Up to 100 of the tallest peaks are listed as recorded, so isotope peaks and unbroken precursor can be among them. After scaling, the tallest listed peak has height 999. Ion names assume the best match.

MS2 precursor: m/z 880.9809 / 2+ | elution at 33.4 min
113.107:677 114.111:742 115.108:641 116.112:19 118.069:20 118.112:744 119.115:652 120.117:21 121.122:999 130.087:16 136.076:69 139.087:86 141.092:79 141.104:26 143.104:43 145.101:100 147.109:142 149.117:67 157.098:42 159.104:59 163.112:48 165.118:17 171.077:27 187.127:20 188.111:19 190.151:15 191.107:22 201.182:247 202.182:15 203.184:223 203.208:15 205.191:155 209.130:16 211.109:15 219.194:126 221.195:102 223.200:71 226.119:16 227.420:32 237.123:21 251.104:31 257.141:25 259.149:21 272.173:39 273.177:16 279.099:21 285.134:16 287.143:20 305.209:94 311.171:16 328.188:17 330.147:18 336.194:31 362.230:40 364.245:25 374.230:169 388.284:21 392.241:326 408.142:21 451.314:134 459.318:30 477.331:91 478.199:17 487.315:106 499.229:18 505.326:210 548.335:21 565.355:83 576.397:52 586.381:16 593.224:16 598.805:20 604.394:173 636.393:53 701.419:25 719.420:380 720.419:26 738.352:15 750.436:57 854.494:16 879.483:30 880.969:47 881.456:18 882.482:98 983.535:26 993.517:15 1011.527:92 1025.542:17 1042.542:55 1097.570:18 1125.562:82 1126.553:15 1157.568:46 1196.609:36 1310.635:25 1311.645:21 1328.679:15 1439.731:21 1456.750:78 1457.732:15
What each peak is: tag reporter (113.107), tag reporter (114.111), tag reporter (115.108), tag reporter (116.112), tag reporter (118.112), tag reporter (119.115), tag reporter (120.117), tag reporter (121.122), immonium Y (136.076), tag ion (305.209), a1 (364.245), b1 (392.241), y1 (451.314), a2 (477.331), b2-H2O (487.315), b2 (505.326), y2-NH3 (548.335), y2 (565.355), a3 (576.397), b3-H2O (586.381), b3 (604.394), y3 (636.393), b4-H2O (701.419), b4 (719.420), b4 M+1 (720.419), y4 (750.436), a6 (983.535), b6-H2O (993.517), b6 (1011.527), y6 (1042.542), a7 (1097.570), b7 (1125.562), y7 (1157.568), b8 (1196.609), b9 (1310.635), b9 M+1 (1311.645)
Candidate: (+304.21)-SLVDYENANK(+304.21) (secure)
Molecular formula: C63[13C]14H125N19[15N]2O25 | Monoisotopic mass: 1759.9566 Da | Precursor mass error: -5.3 ppm | Cleavages seen: 8 of 9 | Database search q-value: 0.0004 | Precursor neutral mass: 1759.947 Da

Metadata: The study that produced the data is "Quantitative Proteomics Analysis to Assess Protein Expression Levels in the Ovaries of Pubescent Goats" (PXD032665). The sample comes from Capra hircus. Conditions of this sample: strain: Anhui white goat; material: ovary; itraq mix: prepubertal and pubertal ovaries. The protease used was trypsin. The instrument used was Q Exactive HF.